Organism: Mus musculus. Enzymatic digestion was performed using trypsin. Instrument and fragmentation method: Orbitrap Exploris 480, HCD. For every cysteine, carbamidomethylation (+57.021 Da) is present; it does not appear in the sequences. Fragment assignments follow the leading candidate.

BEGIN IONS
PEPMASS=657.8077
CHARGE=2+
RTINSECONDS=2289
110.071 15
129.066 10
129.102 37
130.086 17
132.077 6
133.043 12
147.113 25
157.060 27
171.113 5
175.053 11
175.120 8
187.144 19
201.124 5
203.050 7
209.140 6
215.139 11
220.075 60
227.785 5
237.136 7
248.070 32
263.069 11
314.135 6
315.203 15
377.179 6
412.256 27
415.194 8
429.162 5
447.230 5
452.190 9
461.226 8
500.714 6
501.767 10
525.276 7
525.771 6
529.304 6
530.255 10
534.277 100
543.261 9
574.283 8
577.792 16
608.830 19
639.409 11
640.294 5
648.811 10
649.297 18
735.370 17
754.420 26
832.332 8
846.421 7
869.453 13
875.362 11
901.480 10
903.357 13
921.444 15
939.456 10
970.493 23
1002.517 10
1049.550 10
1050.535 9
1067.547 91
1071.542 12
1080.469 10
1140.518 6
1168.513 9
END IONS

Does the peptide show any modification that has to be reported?
Nope.

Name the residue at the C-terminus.
Lysine, written K.

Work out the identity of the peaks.
y1 +K (147.113), y3 +PA (315.203), y4 +P (412.256), y7 +DRA (754.420), y8 +D (869.453), y9 +T (970.493), y10 +P (1067.547), y10++ (534.277), y11++ +S (577.792), b2 +CS (248.070), b7 (832.332), b8 +A (903.357), b8++ (452.190), b9++ +P (500.714), b11 +PA (1168.513), y1-H2O (129.102), y1-NH3 (130.086), y2-NH3 (201.124), y10-H2O (1049.550), y10-NH3 (1050.535), y10-H2O++ (525.276), y10-NH3++ (525.771), a1 (133.043), a2 (220.075), a8 (875.362), a11 (1140.518), parent-H2O++ (648.811), parent-NH3++ (649.297), PTD internal (314.135), PTDD internal (429.162)

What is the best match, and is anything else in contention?
CSPTDDRAPPAK [0.99]

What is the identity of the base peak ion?
Identity of m/z 534.277: y10++ - the last 10 residues (PTDDRAPPAK), charge 2+.

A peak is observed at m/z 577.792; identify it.
The peak at m/z 577.792 comes from y11++, that is, the last 11 residues (SPTDDRAPPAK), charge 2+.

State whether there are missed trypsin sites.
1 found, after R7.